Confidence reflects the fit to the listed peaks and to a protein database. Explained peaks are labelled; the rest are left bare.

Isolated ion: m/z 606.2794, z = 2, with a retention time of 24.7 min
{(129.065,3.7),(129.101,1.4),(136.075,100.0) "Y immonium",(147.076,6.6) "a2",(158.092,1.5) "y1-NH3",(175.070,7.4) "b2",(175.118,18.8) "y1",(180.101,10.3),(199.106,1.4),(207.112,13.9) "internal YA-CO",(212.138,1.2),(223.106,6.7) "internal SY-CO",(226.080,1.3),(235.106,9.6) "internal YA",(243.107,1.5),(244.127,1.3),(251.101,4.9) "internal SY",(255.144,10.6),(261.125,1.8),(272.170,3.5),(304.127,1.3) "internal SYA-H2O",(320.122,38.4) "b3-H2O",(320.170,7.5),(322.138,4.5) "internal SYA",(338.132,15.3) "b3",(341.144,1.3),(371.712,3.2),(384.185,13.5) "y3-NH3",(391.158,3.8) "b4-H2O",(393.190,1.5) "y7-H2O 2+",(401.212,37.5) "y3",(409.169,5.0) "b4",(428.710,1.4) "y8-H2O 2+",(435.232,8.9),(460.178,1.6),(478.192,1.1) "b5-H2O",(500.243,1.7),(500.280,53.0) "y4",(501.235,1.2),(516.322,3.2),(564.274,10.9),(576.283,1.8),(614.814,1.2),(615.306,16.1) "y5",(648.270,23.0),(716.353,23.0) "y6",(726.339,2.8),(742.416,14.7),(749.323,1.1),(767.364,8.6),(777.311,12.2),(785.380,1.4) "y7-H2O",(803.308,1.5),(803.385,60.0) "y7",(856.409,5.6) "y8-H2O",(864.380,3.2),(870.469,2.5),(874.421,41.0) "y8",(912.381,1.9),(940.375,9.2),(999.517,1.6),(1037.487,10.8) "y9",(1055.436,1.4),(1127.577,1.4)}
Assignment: SSYASTDVPER
P(correct): 0.99
PTMs: none; Calculated mass: 1210.5466 Da; Precursor error: -1.9 ppm; Intensity explained: 75%; Backbone bonds with an ion: 8 of 10; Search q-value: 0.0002; Protein match: Chitin synthase 1 (CHS1, P08004); Residues whose order the peaks leave open: P9-E10

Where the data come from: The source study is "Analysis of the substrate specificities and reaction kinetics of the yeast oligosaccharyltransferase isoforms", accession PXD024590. Organism of origin: Saccharomyces cerevisiae. Conditions of this sample: strain: BY4742 derivative; material: purified oligosaccharyltransferase complex; genotype: OST3 complex only (ost6 deletion, OST3 overexpression, OST4-1D4 tag); extract: tryptic peptides, EndoH deglycosylated. Digest: trypsin. Data were collected with HCD fragmentation on Q Exactive.